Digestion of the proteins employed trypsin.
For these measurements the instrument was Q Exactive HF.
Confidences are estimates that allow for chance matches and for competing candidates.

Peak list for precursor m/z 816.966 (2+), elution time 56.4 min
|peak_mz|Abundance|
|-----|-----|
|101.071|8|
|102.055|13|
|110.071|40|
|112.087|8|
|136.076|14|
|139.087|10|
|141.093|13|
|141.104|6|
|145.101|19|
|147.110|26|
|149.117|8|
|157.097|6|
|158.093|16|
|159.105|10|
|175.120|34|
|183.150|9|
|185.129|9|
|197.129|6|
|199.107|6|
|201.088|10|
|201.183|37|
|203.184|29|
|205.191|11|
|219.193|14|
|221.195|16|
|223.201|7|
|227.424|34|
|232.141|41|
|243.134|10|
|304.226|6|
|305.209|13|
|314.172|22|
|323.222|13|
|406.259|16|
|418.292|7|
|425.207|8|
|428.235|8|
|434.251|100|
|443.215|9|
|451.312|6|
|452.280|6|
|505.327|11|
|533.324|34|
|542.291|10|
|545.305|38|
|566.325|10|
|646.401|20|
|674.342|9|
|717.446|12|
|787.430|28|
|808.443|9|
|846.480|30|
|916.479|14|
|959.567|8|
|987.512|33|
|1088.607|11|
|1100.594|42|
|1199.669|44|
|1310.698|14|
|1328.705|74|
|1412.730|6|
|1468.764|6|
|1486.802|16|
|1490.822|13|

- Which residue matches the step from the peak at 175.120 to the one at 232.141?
  The gap is 57.021, which matches glycine (G), residue mass 57.021.

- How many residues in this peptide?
  The peptide has 12 residues.

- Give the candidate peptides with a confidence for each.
  (+304.21)-EVLAELEALEGR
Assignment confidence: strong

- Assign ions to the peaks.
  434.251 = b1 | 1199.669 = y11 | 1100.594 = y10 | 232.141 = y2 | 545.305 = y5 | 175.120 = y1 | 533.324 = b2 | 987.512 = y9 | 846.480 = b5 | 787.430 = y7 | 314.172 = int(LAE) | 646.401 = b3 | 158.093 = y1-NH3 | 406.259 = a1 | 916.479 = y8 | 102.055 = immonium E | 717.446 = b4 | 1088.607 = b7 | 505.327 = a2 | 542.291 = y10-NH3++ | 243.134 = int(EL) | 201.088 = int(AE) | 808.443 = p-NH3++ | 674.342 = y6 | 443.215 = int(AELE) | 185.129 = int(LA) | 959.567 = b6 | 112.087 = immonium R-NH3

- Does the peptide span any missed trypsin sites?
  Zero missed sites.

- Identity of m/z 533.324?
  At m/z 533.324: b2, corresponding to the first 2 residues (EV), charge 1+.

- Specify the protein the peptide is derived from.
  Phosphoenolpyruvate carboxykinase [GTP], mitochondrial (A0A8C2NX51), residues 625 to 636; it is shared, with other genes numbering 1.

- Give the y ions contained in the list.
  y1, y2, y5, y6, y7, y8, y9, y10 and y11.